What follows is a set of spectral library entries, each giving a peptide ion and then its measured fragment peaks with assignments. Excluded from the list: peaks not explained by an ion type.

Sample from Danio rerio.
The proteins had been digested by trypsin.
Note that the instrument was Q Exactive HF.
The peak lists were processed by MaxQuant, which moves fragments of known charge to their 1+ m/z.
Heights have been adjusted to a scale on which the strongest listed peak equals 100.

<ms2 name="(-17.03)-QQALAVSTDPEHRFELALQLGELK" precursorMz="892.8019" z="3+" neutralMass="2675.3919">
<mzs>215.14 240.10 243.13 260.20 283.14 311.14 396.22 424.22 446.26 495.26 594.32 998.52 1059.54 1260.71 1553.88 1779.98 2083.08 2182.15 2253.19</mzs>
<intensities>5 10 4 10 3 52 23 60 3 36 6 13 3 15 10 85 100 62 38</intensities>
<assignment>"internal EL-CO" "b2" "internal EL" "y2" "a3" "b3" "a4" "b4" "y4" "b5" "b6" "y17^2+" "b19^2+" "y11" "y13" "y15" "y18" "y19" "y20"</assignment>
</ms2>
Confidence in the match: almost certain